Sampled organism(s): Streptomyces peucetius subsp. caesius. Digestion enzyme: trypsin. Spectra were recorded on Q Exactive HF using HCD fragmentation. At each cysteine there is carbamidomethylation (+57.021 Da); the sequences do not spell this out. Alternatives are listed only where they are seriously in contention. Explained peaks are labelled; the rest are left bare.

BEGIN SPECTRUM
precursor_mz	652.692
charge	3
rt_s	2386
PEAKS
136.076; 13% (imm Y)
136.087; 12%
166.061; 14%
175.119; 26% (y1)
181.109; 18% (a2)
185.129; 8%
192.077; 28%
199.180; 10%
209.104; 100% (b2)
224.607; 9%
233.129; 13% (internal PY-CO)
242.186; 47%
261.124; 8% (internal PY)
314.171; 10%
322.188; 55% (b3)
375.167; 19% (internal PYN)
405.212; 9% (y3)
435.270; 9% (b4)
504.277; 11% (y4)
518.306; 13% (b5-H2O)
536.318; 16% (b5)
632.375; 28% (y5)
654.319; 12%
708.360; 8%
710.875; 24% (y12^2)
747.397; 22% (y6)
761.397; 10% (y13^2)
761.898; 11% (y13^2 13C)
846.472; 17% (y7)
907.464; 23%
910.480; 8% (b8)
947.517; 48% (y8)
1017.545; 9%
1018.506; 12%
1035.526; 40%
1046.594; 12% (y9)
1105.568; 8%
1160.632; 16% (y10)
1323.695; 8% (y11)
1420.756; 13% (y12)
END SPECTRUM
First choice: AHLITPYNVTVDKVTER
Estimated confidence: likely, 70%
Competing matches: AHIITPYNVTVDKVTER (long shot, 30%)
Measured neutral mass: 1955.054 Da